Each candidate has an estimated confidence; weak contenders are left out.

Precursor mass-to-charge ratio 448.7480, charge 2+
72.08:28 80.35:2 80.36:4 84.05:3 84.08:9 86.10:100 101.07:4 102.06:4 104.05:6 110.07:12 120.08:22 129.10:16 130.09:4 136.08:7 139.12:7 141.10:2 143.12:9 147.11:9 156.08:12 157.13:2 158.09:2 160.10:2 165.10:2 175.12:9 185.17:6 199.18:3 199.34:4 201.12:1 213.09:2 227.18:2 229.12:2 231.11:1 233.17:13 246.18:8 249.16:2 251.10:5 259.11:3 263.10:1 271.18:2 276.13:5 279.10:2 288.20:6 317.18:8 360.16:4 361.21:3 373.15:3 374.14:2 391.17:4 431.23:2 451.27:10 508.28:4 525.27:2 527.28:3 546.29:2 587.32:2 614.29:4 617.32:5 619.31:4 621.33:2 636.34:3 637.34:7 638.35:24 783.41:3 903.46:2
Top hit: LFQFDVK, 99%
Modifications: none; Explained intensity: 55%; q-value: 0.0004; Residues whose order the peaks leave open: none
Ions assigned:
- 147.11: y1
- 246.18: y2
- 361.21: y3
- 508.28: y4
- 636.34: y5
- 783.41: y6
- 129.10: y1-18
- 130.09: y1-17
- 619.31: y5-17
- 233.17: a2
- 263.10: internal-FD
- 276.13: internal-FQ
- 391.17: internal-QFD
- 72.08: immonium V
- 84.05: immonium Q-17
- 84.08: immonium K-17
- 86.10: immonium L/I
- 101.07: immonium Q
- 120.08: immonium F

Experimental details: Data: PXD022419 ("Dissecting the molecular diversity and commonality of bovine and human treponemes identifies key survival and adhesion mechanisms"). Proteolysis: trypsin. The data come from Q Exactive.